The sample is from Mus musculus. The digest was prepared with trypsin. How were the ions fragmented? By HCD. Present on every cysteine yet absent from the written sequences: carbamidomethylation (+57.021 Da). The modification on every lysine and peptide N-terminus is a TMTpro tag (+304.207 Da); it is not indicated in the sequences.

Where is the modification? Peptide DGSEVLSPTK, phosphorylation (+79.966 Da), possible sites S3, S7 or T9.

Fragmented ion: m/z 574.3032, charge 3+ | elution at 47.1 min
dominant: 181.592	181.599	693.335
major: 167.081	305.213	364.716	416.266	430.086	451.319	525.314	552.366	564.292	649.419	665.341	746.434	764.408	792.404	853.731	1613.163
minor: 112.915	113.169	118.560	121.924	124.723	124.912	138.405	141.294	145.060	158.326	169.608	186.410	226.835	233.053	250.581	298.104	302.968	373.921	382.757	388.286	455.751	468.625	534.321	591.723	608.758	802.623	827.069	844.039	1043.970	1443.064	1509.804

Localized to S7: DGSEVLS(ph)PTK. The site that agrees with y(2) at 552.366 and y(3) at 649.419 is S7 and not T9. Looking at b(3) at 564.292, b(4) at 693.335 and b(5) at 792.404, the match is with S7, not with S3.

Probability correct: 99%
Fragment annotation: {"b(4)": 693.335, "y(1)": 451.319, "y(2)": 552.366, "b(5)": 792.404, "a(5)": 764.408, "y(5)-H3PO4^2": 416.266, "a(4)": 665.341, "b(3)": 564.292, "y(3)": 649.419, "intact tag": 305.213}